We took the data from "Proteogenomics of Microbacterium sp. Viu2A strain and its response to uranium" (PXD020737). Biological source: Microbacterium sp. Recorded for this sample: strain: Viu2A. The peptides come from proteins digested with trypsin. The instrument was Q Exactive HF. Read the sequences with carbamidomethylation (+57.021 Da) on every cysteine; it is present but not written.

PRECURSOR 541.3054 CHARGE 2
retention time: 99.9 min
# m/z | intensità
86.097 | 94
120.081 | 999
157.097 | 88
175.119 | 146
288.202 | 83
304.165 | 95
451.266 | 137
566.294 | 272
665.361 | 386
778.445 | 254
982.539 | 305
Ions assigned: L/I immonium (86.097); F immonium (120.081); b2 (157.097); y1 (175.119); y2 (288.202); b3 (304.165); y3 (451.266); y4 (566.294); y5 (665.361); y6 (778.445); y8 (982.539)
Potential peptides:
1) VGFLVDYLR	secure
Modifications: none; Calculated monoisotopic mass: 1080.5968 Da; Error: -0.5 ppm; Matched intensity: 100%; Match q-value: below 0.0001; From protein: NH(3)-dependent NAD(+) synthetase (nadE, A0AAJ6APX8); Location: 27-35; Residues whose order the peaks leave open: none